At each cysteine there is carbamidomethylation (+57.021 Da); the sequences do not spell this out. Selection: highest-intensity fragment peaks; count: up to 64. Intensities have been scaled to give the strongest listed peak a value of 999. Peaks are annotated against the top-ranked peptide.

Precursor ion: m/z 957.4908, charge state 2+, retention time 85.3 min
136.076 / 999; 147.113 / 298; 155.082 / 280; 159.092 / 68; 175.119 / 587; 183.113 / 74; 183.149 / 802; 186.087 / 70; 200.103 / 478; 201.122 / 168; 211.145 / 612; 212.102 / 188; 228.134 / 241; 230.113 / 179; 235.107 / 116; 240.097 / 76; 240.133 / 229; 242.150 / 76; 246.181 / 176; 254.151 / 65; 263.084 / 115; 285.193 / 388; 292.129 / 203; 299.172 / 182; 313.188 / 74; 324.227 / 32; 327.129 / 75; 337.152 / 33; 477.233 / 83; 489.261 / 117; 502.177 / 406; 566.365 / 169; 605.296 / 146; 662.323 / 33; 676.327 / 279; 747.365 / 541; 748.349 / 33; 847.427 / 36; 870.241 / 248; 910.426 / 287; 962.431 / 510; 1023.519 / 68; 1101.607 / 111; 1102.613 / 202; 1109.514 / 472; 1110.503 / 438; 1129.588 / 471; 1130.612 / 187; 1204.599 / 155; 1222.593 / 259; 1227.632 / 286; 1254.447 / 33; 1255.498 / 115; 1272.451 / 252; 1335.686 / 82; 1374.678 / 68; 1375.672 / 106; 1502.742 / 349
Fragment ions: 147.113 -> y1 +K, 477.233 -> y4 +SQD, 605.296 -> y5 +Q, 676.327 -> y6 +A, 747.365 -> y7 +A, 910.426 -> y8 +Y, 1023.519 -> y9 +L, 1374.678 -> y12 +FGF, 1502.742 -> y14 +GA, 200.103 -> b3 +AGA, 313.188 -> b4 +I, 285.193 -> a4, 228.134 -> int VGA, 242.150 -> int GAI, 136.076 -> imm Y, 1375.672 -> y12 isotope
Top hit: AGAIVGAFGFLYAAQSQDK
P(correct): 0.99
Mods: none; Cleavages seen: 11 of 18; Neutral mass: 1912.967 Da; Order not fixed by the main ion series: A1-A3, G6-A7, F8-F10, S16-D18

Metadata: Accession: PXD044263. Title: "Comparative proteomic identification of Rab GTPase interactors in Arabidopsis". Sample organism: Arabidopsis thaliana. Sample details: strain: Col-0; material: roots; treatment: naphthyl acetic acid; dose: 5 µM; time: 3 days after treatment (17 days growth); medium: 0.3x Murashige and Skoog, 1% sucrose, liquid; extract: anti-GFP co-immunoprecipitation of crosslinked microsomes. Proteins were subjected to digestion with trypsin. Source instrument: Q Exactive.